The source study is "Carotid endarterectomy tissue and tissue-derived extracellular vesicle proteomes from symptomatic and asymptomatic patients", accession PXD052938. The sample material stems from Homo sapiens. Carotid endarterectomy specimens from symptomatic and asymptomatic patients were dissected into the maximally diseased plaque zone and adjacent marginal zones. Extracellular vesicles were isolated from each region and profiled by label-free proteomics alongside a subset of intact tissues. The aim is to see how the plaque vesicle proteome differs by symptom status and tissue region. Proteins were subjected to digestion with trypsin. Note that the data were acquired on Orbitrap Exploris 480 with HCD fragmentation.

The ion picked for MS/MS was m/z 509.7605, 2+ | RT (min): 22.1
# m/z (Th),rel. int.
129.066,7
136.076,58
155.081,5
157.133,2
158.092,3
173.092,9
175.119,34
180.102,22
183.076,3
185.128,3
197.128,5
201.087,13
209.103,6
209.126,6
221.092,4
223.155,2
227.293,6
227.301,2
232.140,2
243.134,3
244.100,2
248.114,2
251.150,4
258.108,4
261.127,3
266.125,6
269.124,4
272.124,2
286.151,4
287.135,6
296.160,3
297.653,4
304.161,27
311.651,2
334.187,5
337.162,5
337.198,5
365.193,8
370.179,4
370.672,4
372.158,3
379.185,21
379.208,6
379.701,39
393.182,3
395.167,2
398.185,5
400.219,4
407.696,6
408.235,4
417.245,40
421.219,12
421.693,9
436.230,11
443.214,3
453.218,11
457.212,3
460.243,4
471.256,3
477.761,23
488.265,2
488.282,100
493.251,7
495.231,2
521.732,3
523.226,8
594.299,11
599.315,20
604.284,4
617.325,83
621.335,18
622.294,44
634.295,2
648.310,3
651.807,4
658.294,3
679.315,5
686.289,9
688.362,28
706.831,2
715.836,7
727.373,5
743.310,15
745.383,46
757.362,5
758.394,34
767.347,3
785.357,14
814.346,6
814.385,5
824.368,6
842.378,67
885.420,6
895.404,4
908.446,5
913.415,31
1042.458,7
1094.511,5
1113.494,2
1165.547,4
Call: LM[Oxidation]HLEFGR
Est. probability: 99%
Also possible: none
Modified residues: oxidation on M2; Explained intensity: 18%; Cleavages seen: 6 of 7; Species: Homo sapiens; Order not shown by the fragments: L4-E5
Ions assigned: [(158.09, "y1-NH3"), (175.12, "y1"), (197.13, "b2-CH4SO"), (232.14, "y2"), (261.13, "b2"), (311.65, "b5-H2O^2"), (334.19, "b3-CH4SO"), (379.21, "y3"), (379.70, "y6^2"), (398.19, "b3"), (421.22, "y7-CH4SO^2"), (453.22, "y7^2"), (477.76, "p-CH4SO^2"), (621.34, "y5"), (758.39, "y6")]